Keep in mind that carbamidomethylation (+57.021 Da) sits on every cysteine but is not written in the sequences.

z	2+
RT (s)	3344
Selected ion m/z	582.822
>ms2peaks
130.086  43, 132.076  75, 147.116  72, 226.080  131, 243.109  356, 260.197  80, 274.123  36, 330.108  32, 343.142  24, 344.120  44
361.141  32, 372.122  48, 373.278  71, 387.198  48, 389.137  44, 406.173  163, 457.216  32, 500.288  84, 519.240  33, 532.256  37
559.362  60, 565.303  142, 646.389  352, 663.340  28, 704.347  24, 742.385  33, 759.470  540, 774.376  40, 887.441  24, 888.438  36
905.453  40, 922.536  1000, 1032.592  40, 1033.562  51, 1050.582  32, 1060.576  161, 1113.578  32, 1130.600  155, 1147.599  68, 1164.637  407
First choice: NQYLSWLIK - confident, 99%
Elemental formula: C56H85N13O14
Intensity explained: 80%
Bond coverage: 8 of 8
Residues the ladder does not order: none
Peaks accounted for: y1-NH3 130.09, y1 147.12, b2-NH3 226.08, b2 243.11, y2 260.20, internal SW 274.12, y3 373.28, internal LSW 387.20, b3-NH3 389.14, b3 406.17, internal LSWL 500.29, b4 519.24, y4 559.36, y5 646.39, y6 759.47, b6-H2O 774.38, b7-H2O 887.44, b7-NH3 888.44, b7 905.45, y7 922.54, y8-H2O 1032.59, y8-NH3 1033.56, y8 1050.58, precursor 1164.64

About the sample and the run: The proteins underwent trypsin digestion.